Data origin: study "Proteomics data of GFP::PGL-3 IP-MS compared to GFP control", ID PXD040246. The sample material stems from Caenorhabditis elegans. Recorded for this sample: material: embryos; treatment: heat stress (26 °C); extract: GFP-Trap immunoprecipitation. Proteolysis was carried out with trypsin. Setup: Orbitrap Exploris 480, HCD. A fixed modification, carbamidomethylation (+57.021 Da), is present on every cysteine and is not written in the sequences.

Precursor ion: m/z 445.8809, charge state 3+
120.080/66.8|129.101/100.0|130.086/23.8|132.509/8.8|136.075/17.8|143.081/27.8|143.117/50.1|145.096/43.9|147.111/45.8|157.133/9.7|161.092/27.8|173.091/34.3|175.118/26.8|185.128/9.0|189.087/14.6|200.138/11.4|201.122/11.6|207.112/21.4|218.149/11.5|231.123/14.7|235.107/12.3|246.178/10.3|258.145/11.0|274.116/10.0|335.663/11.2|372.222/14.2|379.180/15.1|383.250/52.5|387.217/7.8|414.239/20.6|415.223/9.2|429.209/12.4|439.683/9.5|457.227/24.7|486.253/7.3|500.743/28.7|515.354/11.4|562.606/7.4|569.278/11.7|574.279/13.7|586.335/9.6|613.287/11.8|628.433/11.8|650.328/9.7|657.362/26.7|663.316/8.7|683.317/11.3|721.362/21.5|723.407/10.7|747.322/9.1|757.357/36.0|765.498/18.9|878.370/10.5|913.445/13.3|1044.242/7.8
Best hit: STFSGVSTHQER
Match confidence: near certain, 99%
Alternatives: none close
Chemical formula: C55H86N18O21; Calculated monoisotopic mass: 1334.6215 Da; Backbone bonds with an ion: 7 of 11; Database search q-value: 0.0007; Source protein: Zf-C3H1 domain-containing protein (CELE_F53C11.5, Q93763); Measured neutral mass: 1334.621 Da
Fragment annotation:
  120.080 imm. F
  161.092 a2
  175.118 y1
  189.087 b2
  335.663 y5++
  379.180 y6++
  457.227 y8++
  500.743 y9++
  569.278 y4
  574.279 y10++
  757.357 y6
  913.445 y8